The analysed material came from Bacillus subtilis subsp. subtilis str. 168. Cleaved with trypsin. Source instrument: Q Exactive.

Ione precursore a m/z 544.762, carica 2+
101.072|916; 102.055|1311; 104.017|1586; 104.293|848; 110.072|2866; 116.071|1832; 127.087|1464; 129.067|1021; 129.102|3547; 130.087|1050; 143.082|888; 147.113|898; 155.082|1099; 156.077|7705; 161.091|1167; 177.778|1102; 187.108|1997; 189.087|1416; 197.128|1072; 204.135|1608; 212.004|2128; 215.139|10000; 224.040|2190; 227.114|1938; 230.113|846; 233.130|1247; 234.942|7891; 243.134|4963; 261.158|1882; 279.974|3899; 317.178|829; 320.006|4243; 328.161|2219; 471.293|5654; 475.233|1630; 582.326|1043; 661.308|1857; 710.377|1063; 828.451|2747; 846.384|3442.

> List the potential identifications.
LEGQWFTAH
Posterior probability: 0.99

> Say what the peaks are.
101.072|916 Q immonium; 102.055|1311 E immonium; 104.017|1586 ?; 104.293|848 ?; 110.072|2866 H immonium; 116.071|1832 ?; 127.087|1464 ?; 129.067|1021 ?; 129.102|3547 ?; 130.087|1050 ?; 143.082|888 ?; 147.113|898 ?; 155.082|1099 ?; 156.077|7705 y1; 161.091|1167 ?; 177.778|1102 ?; 187.108|1997 ?; 189.087|1416 ?; 197.128|1072 ?; 204.135|1608 ?; 212.004|2128 ?; 215.139|10000 a2; 224.040|2190 ?; 227.114|1938 y2; 230.113|846 ?; 233.130|1247 ?; 234.942|7891 ?; 243.134|4963 b2; 261.158|1882 ?; 279.974|3899 ?; 317.178|829 ?; 320.006|4243 ?; 328.161|2219 y3; 471.293|5654 ?; 475.233|1630 y4; 582.326|1043 ?; 661.308|1857 y5; 710.377|1063 ?; 828.451|2747 ?; 846.384|3442 y7.

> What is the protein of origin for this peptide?
PTS system beta-glucoside-specific EIIBCA component (bglP, P40739), residues 540 to 548.